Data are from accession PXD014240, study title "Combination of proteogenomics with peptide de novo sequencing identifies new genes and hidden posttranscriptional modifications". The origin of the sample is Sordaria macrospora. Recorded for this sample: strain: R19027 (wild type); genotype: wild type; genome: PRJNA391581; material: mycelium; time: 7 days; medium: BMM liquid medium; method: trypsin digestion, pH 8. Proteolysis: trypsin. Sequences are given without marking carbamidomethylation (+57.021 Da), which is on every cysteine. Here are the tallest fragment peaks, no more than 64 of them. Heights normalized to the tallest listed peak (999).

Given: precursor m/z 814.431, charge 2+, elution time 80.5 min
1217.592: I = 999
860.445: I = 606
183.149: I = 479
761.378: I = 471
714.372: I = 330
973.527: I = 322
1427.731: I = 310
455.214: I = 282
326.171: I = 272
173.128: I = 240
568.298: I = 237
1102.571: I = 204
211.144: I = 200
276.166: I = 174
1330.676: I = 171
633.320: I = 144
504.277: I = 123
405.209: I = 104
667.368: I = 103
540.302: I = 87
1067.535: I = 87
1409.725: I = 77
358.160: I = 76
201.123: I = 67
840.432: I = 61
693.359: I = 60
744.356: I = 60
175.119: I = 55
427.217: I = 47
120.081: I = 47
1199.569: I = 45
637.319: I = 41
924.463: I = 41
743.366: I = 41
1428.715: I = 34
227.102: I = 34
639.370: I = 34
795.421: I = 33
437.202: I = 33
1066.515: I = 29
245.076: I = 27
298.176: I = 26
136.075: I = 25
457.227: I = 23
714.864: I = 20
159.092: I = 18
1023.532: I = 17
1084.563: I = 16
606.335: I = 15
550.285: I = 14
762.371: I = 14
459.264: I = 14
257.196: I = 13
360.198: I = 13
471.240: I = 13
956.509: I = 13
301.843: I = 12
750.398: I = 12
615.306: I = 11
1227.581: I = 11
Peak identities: y1 (175.119), y2 (276.166), y3 (405.209), y4 (504.277), y5 (633.320), y6 (761.378), y7 (860.445), y8 (973.527), y9 (1102.571), y10 (1217.592), y11 (1330.676), y12 (1427.731), y12²⁺ (714.372), b2 (201.123), b3 (298.176), y5-H2O (615.306), y6-H2O (743.366), y6-NH3 (744.356), y8-NH3 (956.509), y9-H2O (1084.563), y12-H2O (1409.725), b6-H2O (637.319), b7-H2O (750.398), a2 (173.128), int(IP-CO) (183.149), int(IP) (211.144), int(DE) (245.076), int(PID) (326.171), int(IDE) (358.160), int(PIDE) (455.214), int(DELV) (457.227), int(PIDEL) (568.298), int(PIDELV) (667.368)
Best match: SIPIDELVQEVETR (prob. 99%)
Modified residues: none
Chemical formula: C70H118N18O26
Monoisotopic mass: 1626.8465 Da
Intensity explained: 88%
Bond coverage: 12 of 13
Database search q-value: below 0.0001
Organism: Sordaria macrospora
Measured neutral mass: 1626.847 Da
Specificity: one end was not made by the enzyme
Order not fixed by the main ion series: S1-I2